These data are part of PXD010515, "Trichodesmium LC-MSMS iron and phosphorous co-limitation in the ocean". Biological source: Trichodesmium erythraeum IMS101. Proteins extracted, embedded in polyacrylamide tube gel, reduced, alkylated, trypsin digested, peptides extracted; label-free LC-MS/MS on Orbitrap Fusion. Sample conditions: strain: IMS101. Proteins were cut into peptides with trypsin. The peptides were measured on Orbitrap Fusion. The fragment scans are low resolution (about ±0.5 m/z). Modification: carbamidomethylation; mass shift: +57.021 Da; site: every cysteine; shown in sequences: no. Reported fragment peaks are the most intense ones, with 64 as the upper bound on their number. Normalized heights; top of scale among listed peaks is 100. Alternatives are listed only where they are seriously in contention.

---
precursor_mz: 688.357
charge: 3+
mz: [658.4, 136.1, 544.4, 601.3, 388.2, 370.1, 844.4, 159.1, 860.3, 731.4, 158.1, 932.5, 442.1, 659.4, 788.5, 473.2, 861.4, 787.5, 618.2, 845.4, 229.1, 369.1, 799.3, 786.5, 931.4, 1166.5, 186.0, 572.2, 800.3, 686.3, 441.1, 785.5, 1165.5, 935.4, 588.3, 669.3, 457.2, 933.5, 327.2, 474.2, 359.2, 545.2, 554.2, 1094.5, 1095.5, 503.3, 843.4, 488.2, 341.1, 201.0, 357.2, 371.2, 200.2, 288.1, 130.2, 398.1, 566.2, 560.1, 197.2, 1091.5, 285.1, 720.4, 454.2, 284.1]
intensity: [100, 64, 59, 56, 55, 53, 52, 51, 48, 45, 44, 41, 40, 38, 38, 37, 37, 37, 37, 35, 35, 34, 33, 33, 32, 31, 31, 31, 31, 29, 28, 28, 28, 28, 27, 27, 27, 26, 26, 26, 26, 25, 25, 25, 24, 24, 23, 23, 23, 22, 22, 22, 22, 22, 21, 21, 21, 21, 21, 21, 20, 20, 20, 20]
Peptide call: NASEAVNLVAYSWGLNNLK (prob. 99%)
Chemical formula: C92H143N25O29 | Monoisotopic mass: 2062.0484 Da | Share of listed intensity explained: 38% | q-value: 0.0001 | From protein: cysteine desulfurase (Tery_4358, Q10WM4) | Stretches of unproven order: N1-A2, S3-A5, N16-K19
Peak assignments: 136.1 immonium Y | 158.1 a(2) | 159.1 immonium W | 186.0 b(2) | 357.2 y(3)-NH3 | 473.2 b(5) | 488.2 y(4) | 554.2 b(6)-H2O | 572.2 b(6) | 601.3 y(5) | 658.4 y(6) | 659.4 y(6) M+1 | 669.3 b(7)-NH3 | 686.3 b(7) | 788.5 b(15)++ | 799.3 b(8) | 844.4 y(7) | 931.4 y(8) | 1094.5 y(9) | 1165.5 y(10)